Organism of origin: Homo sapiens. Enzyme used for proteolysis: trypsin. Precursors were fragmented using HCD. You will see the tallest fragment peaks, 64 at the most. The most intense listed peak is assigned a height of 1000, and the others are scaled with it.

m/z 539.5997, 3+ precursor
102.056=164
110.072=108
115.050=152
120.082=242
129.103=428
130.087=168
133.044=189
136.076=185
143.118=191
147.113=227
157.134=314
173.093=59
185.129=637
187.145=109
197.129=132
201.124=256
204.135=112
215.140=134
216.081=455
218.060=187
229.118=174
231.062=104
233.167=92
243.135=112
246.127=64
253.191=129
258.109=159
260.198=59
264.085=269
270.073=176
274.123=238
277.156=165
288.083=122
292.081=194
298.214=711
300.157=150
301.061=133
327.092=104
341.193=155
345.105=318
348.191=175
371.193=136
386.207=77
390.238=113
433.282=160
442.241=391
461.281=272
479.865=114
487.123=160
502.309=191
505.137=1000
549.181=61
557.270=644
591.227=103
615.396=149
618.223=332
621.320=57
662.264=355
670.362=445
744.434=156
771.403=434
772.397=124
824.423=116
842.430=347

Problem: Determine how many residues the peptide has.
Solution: 15 residues.

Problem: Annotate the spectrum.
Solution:
mz,ion
147.113,y_1 +K
204.135,y_2 +G
341.193,y_3 +H
442.241,y_4 +T
557.270,y_5 +N(+0.98)
670.362,y_6 +L
771.403,y_7 +T
386.207,y_7++
842.430,y_8 +A
292.081,b_2 +C(+57.02)M
591.227,b_5 +LDA
662.264,b_6 +A
129.103,y_1-H2O
130.087,y_1-NH3
824.423,y_8-H2O
133.044,a_1
264.085,a_2
258.109,internal DAA
300.157,internal LDA
371.193,internal LDAA
110.072,immonium H

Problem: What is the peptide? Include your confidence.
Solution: C(+57.02)MLDAALATLN(+0.98)THGK
Probability correct: 99%

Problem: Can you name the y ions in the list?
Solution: y1, y2, y3, y4, y5, y6, y7 and y8.